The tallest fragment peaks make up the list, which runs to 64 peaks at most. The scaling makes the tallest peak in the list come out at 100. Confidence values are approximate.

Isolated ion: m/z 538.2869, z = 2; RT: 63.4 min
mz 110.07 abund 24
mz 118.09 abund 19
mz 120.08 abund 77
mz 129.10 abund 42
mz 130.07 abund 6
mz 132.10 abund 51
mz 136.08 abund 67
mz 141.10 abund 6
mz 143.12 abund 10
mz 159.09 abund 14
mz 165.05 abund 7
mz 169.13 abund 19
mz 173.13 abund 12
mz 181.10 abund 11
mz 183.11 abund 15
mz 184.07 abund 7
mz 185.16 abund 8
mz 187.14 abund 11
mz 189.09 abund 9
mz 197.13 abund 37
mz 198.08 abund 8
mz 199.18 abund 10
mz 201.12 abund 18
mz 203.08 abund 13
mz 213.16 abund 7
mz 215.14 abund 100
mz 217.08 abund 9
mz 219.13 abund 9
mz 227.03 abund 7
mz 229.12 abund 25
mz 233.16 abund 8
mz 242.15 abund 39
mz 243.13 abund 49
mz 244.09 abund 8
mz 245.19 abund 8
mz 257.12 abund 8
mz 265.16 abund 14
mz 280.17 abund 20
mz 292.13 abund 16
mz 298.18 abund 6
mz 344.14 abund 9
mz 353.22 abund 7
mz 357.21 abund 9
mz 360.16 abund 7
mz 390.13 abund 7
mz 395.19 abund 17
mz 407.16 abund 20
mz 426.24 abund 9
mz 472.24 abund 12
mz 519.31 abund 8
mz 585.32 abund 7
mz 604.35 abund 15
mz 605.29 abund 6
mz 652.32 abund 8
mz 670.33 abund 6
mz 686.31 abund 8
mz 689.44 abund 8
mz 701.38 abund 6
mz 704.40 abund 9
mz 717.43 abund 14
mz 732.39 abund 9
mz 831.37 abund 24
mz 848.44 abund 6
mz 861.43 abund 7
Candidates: {"KLDDIFEPV": "99%"}
Mods: none
Calculated monoisotopic mass: 1074.5597 Da
Mass error: -0.4 ppm
Explained intensity: 27%
Measured neutral mass: 1074.559 Da
Order not shown by the fragments: K1-D3
Ion assignments: {"215.14": "y2", "120.08": "imm F", "197.13": "y2-18", "118.09": "y1", "472.24": "b4", "704.40": "a6", "732.39": "b6", "344.14": "int(LDD)", "357.21": "b3", "861.43": "b7", "585.32": "b5"}

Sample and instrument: Taxonomy: Homo sapiens. Experimental condition: material: lung tumor tissue; clinical group: non-small cell lung carcinoma; extract: MHC class I immunoprecipitation (W6/32), eluted peptides. Which protease was used? None; the peptides were measured undigested. Data were collected on orbitrap.